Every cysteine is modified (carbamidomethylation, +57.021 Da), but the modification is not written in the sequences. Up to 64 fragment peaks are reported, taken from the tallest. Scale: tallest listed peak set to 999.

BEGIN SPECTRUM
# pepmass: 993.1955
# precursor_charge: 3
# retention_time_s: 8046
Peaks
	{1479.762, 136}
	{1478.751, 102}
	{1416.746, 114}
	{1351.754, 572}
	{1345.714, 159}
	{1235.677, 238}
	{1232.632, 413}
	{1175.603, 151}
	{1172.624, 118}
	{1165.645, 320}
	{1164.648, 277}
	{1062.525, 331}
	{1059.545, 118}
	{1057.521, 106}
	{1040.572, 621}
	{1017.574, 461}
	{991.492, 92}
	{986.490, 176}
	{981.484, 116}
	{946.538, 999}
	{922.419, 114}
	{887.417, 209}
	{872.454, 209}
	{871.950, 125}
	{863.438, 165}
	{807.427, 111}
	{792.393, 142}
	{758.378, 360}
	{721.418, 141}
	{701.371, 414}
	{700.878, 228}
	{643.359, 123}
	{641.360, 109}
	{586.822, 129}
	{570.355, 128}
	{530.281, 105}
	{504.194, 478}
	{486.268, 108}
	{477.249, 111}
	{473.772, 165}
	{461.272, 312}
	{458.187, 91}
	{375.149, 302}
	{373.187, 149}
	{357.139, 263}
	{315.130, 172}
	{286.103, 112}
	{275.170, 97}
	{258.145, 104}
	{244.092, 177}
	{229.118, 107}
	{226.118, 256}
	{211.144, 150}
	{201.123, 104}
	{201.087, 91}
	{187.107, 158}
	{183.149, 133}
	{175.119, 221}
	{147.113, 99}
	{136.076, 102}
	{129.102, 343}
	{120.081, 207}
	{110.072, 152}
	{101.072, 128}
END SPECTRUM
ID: KAGLSLKDMDLIDVNEAFAPQFLSVQK (99%)
Chemical formula: C134H217N33O41S
Precursor error: +0.5 ppm
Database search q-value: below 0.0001
Organism: Mus musculus
Residues whose order the peaks leave open: K1-L6, K7-D10, P20-Q21, F22-L23, S24-V25
Fragment ions:
946.54	y8+
1017.57	y9+
129.10	y1-H2O+
1165.65	y10+ 13C
461.27	y4+
1164.65	y10+
1235.68	y11+
700.88	b13++
872.45	b16++ 13C
120.08	immonium F
315.13	int NEA
473.77	y8++
863.44	b16-NH3++
373.19	int PQF
721.42	y6+
1479.76	y13+ 13C
586.82	b11++
570.36	b6+
101.07	immonium Q
871.95	b16++
643.36	b12++
1172.62	b11+
1059.55	b10+
1416.75	y26-NH3++
807.43	b15++
486.27	int PQFL
530.28	b10++
258.15	y2-NH3+
1478.75	y13+
147.11	y1+
275.17	y2+
458.19	int DVNE

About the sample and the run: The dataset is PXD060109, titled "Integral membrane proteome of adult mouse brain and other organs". Species sampled: Mus musculus. Recorded for this sample: genotype: wild type; material: heart; extract: integral membrane fraction (carbonate-extracted); time: adult. For digestion, trypsin was used.